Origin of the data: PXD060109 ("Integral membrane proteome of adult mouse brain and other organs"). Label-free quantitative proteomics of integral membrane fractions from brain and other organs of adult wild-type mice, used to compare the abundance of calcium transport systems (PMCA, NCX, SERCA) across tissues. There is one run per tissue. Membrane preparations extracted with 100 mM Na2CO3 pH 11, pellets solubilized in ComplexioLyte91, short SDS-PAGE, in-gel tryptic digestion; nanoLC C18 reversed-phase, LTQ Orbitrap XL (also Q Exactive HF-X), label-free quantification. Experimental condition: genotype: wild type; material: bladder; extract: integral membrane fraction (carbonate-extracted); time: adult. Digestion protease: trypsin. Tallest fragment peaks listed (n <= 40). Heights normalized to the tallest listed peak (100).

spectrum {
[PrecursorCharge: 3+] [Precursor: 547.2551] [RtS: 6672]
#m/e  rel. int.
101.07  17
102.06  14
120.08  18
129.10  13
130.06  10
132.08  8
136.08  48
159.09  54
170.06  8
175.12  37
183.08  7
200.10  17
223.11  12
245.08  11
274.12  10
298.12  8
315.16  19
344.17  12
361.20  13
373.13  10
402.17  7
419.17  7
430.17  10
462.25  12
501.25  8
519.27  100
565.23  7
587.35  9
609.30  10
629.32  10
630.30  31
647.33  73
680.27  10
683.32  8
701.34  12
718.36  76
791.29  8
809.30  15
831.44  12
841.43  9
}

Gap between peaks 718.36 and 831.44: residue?
Delta = 113.08; match: leucine or isoleucine (L/I) (residue mass 113.08).

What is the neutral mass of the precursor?
(m/z − 1.00728) × 3 = 1638.743 Da.

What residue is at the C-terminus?
That is arginine (R).

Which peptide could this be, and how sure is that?
YSWQDEIAQGTWR, probability 99%

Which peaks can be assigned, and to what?
101.07  Imm-Q
102.06  Imm-E
136.08  Imm-Y
159.09  Imm-W
175.12  y1
200.10  int(AQ)
223.11  a2
245.08  int(DE)
274.12  int(SW)
315.16  y5-H2O 2+
344.17  y2-NH3
361.20  y2
373.13  int(QDE)
402.17  int(SWQ)
419.17  b3-H2O
430.17  int(WQD)
462.25  y3
501.25  y4-H2O
519.27  y4
565.23  b4
629.32  y5-H2O
630.30  y5-NH3
647.33  y5
680.27  b5
701.34  y6-NH3
718.36  y6
791.29  b6-H2O
809.30  b6
831.44  y7

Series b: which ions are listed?
b4, b5 and b6.

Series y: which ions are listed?
y1, y2, y3, y4, y5, y6 and y7.

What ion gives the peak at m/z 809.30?
m/z 809.30 is identified as b6, representing the first 6 residues (YSWQDE), charge 1+.

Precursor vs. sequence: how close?
The calculated m/z is 547.2548, so the error is +0.5 ppm.